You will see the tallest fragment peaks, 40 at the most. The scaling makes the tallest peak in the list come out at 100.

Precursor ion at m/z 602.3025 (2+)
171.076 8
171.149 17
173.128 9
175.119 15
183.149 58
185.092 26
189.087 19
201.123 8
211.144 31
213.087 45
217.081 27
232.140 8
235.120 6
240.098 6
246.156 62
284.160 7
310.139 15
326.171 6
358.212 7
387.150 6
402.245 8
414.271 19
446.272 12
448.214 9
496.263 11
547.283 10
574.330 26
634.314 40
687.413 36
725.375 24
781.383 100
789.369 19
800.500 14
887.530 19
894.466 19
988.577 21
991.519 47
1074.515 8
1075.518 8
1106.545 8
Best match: PDPIFSVSDAR (confident, 99%)
Mods: none; Elemental formula: C53H82N14O18; Calculated mass: 1202.5932 Da; Mass error: -2.2 ppm; Backbone bonds with an ion: 9 of 10; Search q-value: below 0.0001; Source protein: OmpR/PhoB-type domain-containing protein (SPO3454, Q5LMV8); Taxon: Ruegeria pomeroyi; Observed mass: 1202.590 Da; Stretches of unproven order: S8-D9
Peak annotations:
m/z 781.383: y7
m/z 246.156: y2
m/z 183.149: internal PI-CO
m/z 991.519: y9
m/z 213.087: b2
m/z 634.314: y6
m/z 211.144: internal PI
m/z 185.092: a2
m/z 894.466: y8
m/z 310.139: b3
m/z 175.119: y1
m/z 496.263: y9^2
m/z 547.283: y5
m/z 448.214: y4
m/z 1106.545: y10
m/z 358.212: internal PIF
m/z 326.171: internal DPI
Probably mixed in: SETSLIQTIGR [z=2] - b2 217.081, y2 232.140, y4 446.272, y5 574.330, y6 687.413, y7 800.500, y8 887.530, y9 988.577

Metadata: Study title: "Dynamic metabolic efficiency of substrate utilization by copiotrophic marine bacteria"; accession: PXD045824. Species in the dataset: Alteromonas macleodii and Ruegeria pomeroyi DSS-3. Proteins were subjected to digestion with trypsin. Measurements were performed with Orbitrap Fusion as the instrument.